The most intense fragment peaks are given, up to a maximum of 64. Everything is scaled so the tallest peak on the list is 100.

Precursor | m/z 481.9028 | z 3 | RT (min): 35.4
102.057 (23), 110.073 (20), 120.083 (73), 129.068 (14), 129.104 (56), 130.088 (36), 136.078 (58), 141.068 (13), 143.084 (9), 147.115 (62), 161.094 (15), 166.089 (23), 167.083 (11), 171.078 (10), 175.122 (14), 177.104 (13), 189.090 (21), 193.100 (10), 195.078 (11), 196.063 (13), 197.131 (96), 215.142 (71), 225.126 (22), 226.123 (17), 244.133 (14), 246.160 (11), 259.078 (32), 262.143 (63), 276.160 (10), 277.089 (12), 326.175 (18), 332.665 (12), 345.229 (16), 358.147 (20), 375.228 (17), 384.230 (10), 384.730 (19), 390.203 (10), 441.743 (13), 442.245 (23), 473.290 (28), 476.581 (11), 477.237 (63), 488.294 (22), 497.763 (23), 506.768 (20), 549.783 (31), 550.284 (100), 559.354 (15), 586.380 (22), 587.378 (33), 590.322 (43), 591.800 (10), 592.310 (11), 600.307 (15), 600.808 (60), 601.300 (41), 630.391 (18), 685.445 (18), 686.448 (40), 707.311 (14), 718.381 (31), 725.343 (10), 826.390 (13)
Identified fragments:
147.12: y(1)
276.16: y(2)
390.20: y(3)
477.24: y(4)
590.32: y(5)
707.31: b(7)
129.10: y(1)-H2O
130.09: y(1)-NH3
102.06: imm E
120.08: imm F
136.08: imm Y
Interpretation: YDKDGAGFLSNEK, 0.99
PTMs: none | Formula: C63H94N16O23 | Theoretical neutral mass: 1442.6678 Da | Backbone bonds with an ion: 6 of 12 | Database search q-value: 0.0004 | Protein: Cellulose biosynthesis cyclic di-GMP-binding regulatory protein BcsB (RAK27_11115, A0AAW9K010) | Position in protein: 552-564 | Protein's organism: Carnobacterium maltaromaticum | Order not fixed by the main ion series: Y1-G7

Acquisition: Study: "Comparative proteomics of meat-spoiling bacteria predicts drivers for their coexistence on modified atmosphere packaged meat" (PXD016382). Sample conditions: material: bacterial cells; medium: meat simulation medium; time: exponential growth phase. Digestion enzyme: trypsin. Precursors were fragmented using HCD; instrument: Q Exactive HF-X.